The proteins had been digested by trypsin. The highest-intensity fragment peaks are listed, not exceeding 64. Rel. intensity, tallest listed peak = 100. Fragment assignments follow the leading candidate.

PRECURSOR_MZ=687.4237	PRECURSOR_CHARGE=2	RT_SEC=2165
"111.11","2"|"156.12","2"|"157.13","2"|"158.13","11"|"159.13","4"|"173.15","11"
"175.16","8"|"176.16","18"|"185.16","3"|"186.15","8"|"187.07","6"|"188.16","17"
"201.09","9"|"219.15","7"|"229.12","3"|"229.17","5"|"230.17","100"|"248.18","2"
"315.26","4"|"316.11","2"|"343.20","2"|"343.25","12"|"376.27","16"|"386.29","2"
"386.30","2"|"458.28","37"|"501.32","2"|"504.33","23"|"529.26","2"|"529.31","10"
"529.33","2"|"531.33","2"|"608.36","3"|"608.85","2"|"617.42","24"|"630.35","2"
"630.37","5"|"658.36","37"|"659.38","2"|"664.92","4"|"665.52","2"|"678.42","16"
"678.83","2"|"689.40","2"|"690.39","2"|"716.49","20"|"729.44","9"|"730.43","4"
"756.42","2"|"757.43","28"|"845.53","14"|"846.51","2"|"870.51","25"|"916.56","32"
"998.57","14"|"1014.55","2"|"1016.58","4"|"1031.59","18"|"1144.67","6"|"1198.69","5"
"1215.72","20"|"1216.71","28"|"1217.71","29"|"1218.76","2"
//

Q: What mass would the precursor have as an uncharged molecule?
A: 1372.833 Da, found by subtracting 1.00728 from the m/z and multiplying the difference by 2.

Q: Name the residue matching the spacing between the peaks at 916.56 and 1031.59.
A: gap=115.03; residue=aspartate (D); residue mass=115.03

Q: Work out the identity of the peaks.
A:
- y1 +K(tmt), 376.27
- y2 +Q, 504.33
- y3 +L, 617.42
- y4 +V, 716.49
- y5 +E, 845.53
- y6 +A, 916.56
- y7 +D, 1031.59
- b1 +(tmt)-L, 343.25
- b2 +D, 458.28
- b3 +A, 529.31
- b4 +E, 658.36
- b5 +V, 757.43
- b6 +L, 870.51
- b7 +Q, 998.57
- a1, 315.26
- a3, 501.32
- a4, 630.37
- a5, 729.44
- precursor-H2O(2+), 678.42
- int DA, 187.07
- int AE, 201.09
- int EV, 229.12
- int DAE, 316.11
- tag ion, 230.17

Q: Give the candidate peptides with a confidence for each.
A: (tmt)-LDAEVLQK(tmt) (confidence 99%)

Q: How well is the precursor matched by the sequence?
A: m/z (calc) = 687.4239; error = -0.2 ppm.

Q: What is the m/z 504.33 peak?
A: Ion y2 is the peak at m/z 504.33: the last 2 residues (QK), charge 1+.

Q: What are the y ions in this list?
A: y1, y2, y3, y4, y5, y6 and y7.

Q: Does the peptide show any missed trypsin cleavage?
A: The peptide contains none.